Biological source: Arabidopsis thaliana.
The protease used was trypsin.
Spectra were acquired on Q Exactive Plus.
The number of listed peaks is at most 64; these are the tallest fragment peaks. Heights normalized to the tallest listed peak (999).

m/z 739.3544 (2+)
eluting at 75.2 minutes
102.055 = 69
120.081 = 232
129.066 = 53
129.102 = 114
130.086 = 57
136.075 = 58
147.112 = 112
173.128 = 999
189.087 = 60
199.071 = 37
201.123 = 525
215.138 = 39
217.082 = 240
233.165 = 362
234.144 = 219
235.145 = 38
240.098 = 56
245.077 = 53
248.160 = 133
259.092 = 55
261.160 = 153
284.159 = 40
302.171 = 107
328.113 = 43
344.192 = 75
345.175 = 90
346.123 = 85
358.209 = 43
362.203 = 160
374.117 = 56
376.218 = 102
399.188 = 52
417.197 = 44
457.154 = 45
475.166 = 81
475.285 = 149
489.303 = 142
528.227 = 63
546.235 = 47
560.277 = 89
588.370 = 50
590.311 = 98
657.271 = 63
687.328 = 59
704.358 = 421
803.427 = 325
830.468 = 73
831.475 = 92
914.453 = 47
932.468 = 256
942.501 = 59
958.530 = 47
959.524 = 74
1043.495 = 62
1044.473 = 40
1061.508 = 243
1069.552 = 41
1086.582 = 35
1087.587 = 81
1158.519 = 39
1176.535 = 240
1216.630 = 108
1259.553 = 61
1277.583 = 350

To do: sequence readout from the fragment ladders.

Precursor at m/z 739.3544 and 2+, hence neutral mass 1476.694 Da.

Reading from the C-terminal end, the y series starts at water plus a proton (19.018):
y1 147.112: +128.094 = K
y2 234.144: +87.032 = S
y3 362.203: +128.059 = Q
y4 475.285: +113.082 = L/I
y5 590.311: +115.026 = D
y6 704.358: +114.047 = N
y7 803.427: +99.069 = V
y8 932.468: +129.041 = E
y9 1061.508: +129.040 = E
y10 1176.535: +115.027 = D
y11 1277.583: +101.048 = T
What remains between the final y ion and the whole peptide (MH+)? 200.12 = perhaps L/I + S, or T + V (order unknown)

b ladder, starting at 1.007 for a proton, read from the N-terminus:
b2 201.123: +200.116 = perhaps L/I + S, or T + V (order unknown)
b3 302.171: +101.048 = T
b4 417.197: +115.026 = D
b5 546.235: +129.038 = E

What the steps support is <200.116>TDEEVNDLQSK; they leave the rest open. Each L may be isoleucine.

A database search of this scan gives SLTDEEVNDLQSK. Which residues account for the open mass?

Gap 200.116 -> SL (200.116)
The peptide's calculated mass is 1476.694 Da.

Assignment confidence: confident
Fragment assignments: 102.055 = E immonium; 129.102 = y1-H2O; 130.086 = y1-NH3; 147.112 = y1; 173.128 = a2; 189.087 = int. TD-CO; 199.071 = int. TD-H2O; 201.123 = b2; 215.138 = int. LT; 217.082 = int. TD; 234.144 = y2; 245.077 = int. DE; 259.092 = int. EE; 284.159 = b3-H2O; 302.171 = b3; 328.113 = int. TDE-H2O; 344.192 = y3-H2O; 345.175 = y3-NH3; 346.123 = int. TDE; 362.203 = y3; 374.117 = int. DEE; 399.188 = b4-H2O; 417.197 = b4; 475.166 = int. TDEE; 475.285 = y4; 528.227 = b5-H2O; 546.235 = b5; 590.311 = y5; 657.271 = b6-H2O; 687.328 = y6-NH3; 704.358 = y6; 803.427 = y7; 914.453 = y8-H2O; 932.468 = y8; 1043.495 = y9-H2O; 1044.473 = y9-NH3; 1061.508 = y9; 1158.519 = y10-H2O; 1176.535 = y10; 1277.583 = y11
Probably mixed in: FLEQQNQVLQTK, charge 2, m/z 738.40; its peaks: 248.160 = y2; 261.160 = b2; 376.218 = y3; 489.303 = y4; 588.370 = y5; 830.468 = y7; 958.530 = y8; 1086.582 = y9